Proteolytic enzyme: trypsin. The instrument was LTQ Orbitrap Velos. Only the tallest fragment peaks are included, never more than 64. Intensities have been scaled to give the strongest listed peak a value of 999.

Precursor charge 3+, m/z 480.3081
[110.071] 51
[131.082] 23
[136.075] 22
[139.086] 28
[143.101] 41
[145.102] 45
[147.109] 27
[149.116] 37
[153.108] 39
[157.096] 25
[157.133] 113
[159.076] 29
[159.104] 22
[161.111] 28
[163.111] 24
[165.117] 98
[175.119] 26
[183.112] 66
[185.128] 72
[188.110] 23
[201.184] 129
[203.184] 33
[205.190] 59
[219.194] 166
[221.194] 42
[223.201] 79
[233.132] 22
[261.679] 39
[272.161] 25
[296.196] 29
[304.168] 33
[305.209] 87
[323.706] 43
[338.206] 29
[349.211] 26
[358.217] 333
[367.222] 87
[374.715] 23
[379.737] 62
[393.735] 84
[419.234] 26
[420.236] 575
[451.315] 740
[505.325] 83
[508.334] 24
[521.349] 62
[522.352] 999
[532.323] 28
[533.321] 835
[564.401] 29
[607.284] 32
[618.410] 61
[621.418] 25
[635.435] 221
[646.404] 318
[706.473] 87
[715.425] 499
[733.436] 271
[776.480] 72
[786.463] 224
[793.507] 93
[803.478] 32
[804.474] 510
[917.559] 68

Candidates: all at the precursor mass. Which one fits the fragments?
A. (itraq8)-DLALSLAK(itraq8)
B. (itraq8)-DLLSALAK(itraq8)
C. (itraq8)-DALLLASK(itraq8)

B, sequence (itraq8)-DLLSALAK(itraq8).

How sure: confident, 99%
Peaks accounted for: int(SA-CO) 131.082; int(AL-CO) 157.133; int(SA) 159.076; int(AL) 185.128; y2++ 261.679; int(LSA) 272.161; whole tag 305.209; b1 420.236; y1 451.315; a2 505.325; y2 522.352; b2 533.321; a3 618.410; y3 635.435; b3 646.404; y4 706.473; b4-H2O 715.425; b4 733.436; y5-NH3 776.480; b5-H2O 786.463; y5 793.507; b5 804.474; b6 917.559